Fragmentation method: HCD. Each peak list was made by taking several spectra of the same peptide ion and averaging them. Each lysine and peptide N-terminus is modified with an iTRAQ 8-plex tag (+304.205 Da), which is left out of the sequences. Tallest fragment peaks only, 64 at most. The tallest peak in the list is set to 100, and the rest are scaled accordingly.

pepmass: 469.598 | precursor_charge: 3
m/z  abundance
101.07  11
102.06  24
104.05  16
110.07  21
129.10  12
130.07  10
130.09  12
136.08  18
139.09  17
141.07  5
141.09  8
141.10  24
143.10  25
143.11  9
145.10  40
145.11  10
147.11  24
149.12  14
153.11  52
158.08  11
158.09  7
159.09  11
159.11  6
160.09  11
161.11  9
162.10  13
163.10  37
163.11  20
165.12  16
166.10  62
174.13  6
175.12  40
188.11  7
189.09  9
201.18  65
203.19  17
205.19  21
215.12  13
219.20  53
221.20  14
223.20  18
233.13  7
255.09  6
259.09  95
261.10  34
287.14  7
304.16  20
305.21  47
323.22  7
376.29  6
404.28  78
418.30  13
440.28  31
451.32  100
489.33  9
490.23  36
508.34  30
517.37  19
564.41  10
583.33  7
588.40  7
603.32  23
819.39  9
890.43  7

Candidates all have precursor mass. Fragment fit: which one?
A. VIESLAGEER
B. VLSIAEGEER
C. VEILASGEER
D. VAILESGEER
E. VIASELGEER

E

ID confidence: very strong
Annotated peaks:
404.28	b1+
305.21	tag ion
175.12	y1+
490.23	y4+
102.06	imm(E)
603.32	y5+
304.16	y2+
517.37	b2+
819.39	y7+
890.43	y8+
588.40	b3+
158.09	y1-NH3+
287.14	y2-NH3+
376.29	a1+